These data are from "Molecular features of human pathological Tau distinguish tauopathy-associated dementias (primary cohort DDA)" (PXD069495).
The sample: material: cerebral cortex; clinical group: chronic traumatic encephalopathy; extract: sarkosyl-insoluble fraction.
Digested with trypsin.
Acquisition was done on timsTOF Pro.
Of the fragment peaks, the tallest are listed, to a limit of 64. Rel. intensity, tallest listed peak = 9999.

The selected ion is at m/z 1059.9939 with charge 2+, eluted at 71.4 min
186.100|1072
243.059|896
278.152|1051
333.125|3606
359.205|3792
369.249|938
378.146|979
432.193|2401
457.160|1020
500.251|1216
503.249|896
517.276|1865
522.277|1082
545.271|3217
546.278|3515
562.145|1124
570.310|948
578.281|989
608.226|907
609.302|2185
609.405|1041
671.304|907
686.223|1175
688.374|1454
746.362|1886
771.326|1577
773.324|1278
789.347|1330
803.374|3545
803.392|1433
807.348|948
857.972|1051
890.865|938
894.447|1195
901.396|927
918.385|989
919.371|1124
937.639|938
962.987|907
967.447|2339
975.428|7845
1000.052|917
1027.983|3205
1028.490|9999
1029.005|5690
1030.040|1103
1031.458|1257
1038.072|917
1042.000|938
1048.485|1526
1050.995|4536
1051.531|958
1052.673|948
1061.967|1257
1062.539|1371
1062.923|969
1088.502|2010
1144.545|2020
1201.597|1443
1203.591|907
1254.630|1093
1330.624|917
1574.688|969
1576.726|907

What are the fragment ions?
y3 +SPR = 359.205, y4 +Y = 522.277, y5 +S = 609.302, y6 +H = 746.362, y7 +G = 803.374, y9 +GD = 975.428, y10 +L = 1088.502, y12 +EL = 1330.624, y14 +DE = 1574.688, y17^2 +M(+15.99)VI = 967.447, b3 +GQM(+15.99) = 333.125, b4 +V = 432.193, b5 +I = 545.271, b7 +DE = 789.347, b8 +E = 918.385, b9 +L = 1031.458, b10 +L = 1144.545, b11 +G = 1201.597, y8-NH3 = 901.396, b7-H2O = 771.326, a5 = 517.276, p-H2O^2 = 1050.995

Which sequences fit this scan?
1. GQM(+15.99)VIDEELLGDGHSYSPR - 0.99

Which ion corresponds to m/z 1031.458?
What appears at m/z 1031.458 is b9, namely the first 9 residues (GQMVIDEEL), charge 1+.

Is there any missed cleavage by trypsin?
Count: 0.

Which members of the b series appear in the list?
b3, b4, b5, b7, b8, b9, b10 and b11.